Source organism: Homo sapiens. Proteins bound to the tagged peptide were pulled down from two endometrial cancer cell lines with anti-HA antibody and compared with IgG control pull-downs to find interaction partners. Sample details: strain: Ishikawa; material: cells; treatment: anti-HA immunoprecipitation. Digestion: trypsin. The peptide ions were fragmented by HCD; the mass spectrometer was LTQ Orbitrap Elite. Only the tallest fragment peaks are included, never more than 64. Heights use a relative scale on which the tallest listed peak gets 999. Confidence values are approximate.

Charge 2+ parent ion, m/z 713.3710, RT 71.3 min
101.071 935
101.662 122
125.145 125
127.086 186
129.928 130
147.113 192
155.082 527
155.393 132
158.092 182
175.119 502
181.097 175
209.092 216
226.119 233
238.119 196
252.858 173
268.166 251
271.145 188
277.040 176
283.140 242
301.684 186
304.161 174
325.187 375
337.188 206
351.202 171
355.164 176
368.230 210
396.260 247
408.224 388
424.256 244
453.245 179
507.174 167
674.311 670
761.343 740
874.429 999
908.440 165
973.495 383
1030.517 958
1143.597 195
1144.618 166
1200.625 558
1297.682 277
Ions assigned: 175.119 (y1+ +R); 304.161 (y2+ +E); 674.311 (y6+); 761.343 (y7+ +S); 874.429 (y8+ +L); 973.495 (y9+ +V); 1030.517 (y10+ +G); 1143.597 (y11+ +L); 1200.625 (y12+ +G); 1297.682 (y13+ +P); 226.119 (b2+ +[+57.0215]-AP); 283.140 (b3+ +G); 453.245 (b5+ +LG); 158.092 (y1-NH3+); 101.071 (a1+); 127.086 (int. PG-CO); 155.082 (int. PG); 268.166 (int. PGL); 325.187 (int. PGLG); 424.256 (int. PGLGV)
Proposed peptide: [+57.0215]-APGLGVLSPSGEER, probability 65%; or anything else, probability 35%